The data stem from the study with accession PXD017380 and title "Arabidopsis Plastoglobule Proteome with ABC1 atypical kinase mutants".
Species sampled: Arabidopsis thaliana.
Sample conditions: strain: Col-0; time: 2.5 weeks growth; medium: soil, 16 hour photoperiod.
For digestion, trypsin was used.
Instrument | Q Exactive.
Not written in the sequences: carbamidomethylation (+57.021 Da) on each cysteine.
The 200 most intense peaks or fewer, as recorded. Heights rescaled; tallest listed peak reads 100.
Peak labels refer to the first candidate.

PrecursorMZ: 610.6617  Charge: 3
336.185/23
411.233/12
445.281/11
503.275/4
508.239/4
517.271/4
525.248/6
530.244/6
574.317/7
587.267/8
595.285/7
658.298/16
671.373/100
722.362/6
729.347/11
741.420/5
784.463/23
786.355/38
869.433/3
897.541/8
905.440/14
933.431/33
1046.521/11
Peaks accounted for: 445.281 y4, 574.317 y5 +E, 671.373 y6 +P, 336.185 y6^2+, 784.463 y7 +I, 897.541 y8 +I, 530.244 b4, 587.267 b5 +G, 658.298 b6 +A, 729.347 b7 +A, 786.355 b8 +G, 933.431 b9 +F, 1046.521 b10 +I, 905.440 a9
Best match: (+27.99)-WAMLGAAGFIIPEALNK
Estimated probability: 85%
Modifications: formylation on the N-terminus
Theoretical neutral mass: 1828.9546 Da
Mass error: +4.7 ppm
Bonds covered: 10 of 16
Order taken from the database: W1-L4, A14-K17